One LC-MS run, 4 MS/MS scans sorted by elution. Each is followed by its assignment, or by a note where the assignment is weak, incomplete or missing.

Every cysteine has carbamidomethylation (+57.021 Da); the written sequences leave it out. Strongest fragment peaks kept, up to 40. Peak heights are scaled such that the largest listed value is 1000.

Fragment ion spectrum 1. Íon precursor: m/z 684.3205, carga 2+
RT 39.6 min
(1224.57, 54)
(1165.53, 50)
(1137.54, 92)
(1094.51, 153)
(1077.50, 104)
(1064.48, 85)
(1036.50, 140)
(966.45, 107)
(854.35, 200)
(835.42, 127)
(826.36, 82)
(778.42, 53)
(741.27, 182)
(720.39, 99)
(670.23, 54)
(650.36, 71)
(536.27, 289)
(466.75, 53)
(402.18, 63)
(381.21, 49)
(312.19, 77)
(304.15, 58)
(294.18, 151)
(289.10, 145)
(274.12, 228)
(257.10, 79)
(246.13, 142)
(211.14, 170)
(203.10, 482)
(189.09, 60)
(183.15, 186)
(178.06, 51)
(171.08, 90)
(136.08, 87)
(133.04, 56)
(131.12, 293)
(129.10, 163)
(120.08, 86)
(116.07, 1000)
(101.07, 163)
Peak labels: no ion series assigned
Ranking: not identified

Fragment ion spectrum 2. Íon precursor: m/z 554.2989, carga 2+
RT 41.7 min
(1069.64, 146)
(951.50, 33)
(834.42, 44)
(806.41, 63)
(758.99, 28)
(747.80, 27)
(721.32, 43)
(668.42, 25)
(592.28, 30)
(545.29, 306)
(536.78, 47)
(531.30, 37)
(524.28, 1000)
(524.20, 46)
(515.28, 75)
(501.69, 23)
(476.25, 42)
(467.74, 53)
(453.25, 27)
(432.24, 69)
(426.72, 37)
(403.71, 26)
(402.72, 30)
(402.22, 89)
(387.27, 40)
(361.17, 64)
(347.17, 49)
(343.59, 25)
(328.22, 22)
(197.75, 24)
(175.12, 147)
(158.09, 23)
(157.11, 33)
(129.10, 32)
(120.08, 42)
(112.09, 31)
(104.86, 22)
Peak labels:
ion	m/z
y1 +R	175.12
y4 +SYV	524.28
y9	951.50
y9++	476.25
b8	834.42
y1-H2O	157.11
y1-NH3	158.09
y9-NH3++	467.74
a8	806.41
prec-H2O++	545.29
immonium R-NH3	112.09
Ranking: {"RGDAAISYVR": "toss-up, 40%"}

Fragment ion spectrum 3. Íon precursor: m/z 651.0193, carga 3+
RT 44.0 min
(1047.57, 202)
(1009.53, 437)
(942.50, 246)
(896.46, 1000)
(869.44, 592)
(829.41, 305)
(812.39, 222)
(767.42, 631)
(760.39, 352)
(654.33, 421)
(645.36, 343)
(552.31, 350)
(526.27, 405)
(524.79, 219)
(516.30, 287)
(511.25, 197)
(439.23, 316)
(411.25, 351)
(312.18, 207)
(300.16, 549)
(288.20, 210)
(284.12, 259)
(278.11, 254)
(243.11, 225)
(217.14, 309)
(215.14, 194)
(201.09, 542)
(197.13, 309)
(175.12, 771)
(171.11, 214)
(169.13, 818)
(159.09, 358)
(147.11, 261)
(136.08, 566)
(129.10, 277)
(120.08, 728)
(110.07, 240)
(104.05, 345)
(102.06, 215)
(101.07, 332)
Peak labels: no ion series assigned
Ranking: none found

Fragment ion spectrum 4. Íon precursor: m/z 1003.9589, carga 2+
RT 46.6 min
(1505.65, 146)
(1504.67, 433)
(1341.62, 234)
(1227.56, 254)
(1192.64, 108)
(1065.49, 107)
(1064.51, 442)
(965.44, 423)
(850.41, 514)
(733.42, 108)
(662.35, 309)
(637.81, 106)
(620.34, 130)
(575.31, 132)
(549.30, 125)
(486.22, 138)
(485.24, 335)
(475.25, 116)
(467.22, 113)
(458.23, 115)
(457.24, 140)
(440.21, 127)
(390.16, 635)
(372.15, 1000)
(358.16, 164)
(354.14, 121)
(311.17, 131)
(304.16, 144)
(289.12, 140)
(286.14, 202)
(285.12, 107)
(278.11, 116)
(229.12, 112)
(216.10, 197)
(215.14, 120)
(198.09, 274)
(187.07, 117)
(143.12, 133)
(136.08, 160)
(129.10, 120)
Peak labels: no ion series assigned
Ranking: no peptide assigned

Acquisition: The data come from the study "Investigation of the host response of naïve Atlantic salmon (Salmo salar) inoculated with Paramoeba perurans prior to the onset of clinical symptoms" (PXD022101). Source organism: Salmo salar. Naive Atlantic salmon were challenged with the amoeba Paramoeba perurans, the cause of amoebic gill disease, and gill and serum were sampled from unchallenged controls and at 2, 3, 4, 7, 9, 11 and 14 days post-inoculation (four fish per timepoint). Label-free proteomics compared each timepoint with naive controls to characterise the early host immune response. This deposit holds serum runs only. Sample conditions: material: blood serum. The enzyme used for digestion was trypsin. How were the spectra acquired? On Q Exactive, using HCD.